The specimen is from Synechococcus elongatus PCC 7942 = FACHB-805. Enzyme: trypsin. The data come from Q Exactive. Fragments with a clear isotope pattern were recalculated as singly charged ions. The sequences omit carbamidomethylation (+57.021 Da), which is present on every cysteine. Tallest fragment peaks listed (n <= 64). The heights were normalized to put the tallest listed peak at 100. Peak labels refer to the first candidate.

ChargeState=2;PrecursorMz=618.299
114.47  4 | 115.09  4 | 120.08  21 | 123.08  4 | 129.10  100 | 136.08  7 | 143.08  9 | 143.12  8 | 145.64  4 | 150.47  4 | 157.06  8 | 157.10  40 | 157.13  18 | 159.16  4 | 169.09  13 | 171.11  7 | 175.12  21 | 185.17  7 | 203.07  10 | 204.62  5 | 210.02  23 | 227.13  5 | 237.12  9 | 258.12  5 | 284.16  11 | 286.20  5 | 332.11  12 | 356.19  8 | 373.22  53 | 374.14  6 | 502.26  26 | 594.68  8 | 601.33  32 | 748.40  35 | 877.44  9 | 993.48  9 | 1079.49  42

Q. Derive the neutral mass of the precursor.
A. 1234.583 Da, the result of (m/z minus 1.00728) times 2.

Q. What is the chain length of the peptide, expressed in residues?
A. 11 residues in total.

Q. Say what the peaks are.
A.
* 120.08 = Imm-F
* 129.10 = a2
* 157.10 = b2
* 175.12 = y1
* 203.07 = int SD
* 332.11 = int SDE
* 356.19 = y3-NH3
* 373.22 = y3
* 502.26 = y4
* 601.33 = y5
* 748.40 = y6
* 877.44 = y7
* 1079.49 = y9

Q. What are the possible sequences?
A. GVSDEFVEPTR [99%]

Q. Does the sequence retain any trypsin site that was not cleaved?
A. None present.

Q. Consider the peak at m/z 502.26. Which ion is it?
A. It is y4 at m/z 502.26: the last 4 residues (EPTR), charge 1+.